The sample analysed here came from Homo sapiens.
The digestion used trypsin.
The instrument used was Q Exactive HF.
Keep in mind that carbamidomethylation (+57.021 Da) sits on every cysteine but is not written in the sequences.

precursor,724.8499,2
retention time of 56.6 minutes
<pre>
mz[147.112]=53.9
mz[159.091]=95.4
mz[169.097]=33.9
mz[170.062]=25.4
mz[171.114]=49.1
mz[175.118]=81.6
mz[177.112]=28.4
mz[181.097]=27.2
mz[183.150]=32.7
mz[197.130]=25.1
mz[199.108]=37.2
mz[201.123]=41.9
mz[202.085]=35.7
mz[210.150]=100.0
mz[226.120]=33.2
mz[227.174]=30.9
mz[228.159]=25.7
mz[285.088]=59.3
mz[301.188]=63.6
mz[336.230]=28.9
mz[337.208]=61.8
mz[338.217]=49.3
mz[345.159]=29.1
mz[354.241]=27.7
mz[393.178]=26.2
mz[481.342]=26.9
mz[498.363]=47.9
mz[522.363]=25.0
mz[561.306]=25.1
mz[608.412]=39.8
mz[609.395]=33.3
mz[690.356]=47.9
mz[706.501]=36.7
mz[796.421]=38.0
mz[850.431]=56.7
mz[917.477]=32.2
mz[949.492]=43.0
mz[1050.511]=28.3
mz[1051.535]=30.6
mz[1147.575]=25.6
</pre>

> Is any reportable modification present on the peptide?
The answer is no.

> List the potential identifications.
WDPTVCALLMDK (prob. 0.99)

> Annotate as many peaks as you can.
147.112 = y1, 159.091 = imm W, 345.159 = int CAL, 393.178 = y3, 850.431 = y7, 949.492 = y8, 1050.511 = y9, 1147.575 = y10

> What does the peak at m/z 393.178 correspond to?
m/z 393.178 is identified as y3, representing the last 3 residues (MDK), charge 1+.

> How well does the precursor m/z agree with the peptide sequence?
Error in ppm: +0.9 (calculated m/z 724.8493).

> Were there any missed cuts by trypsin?
Missed sites: 0.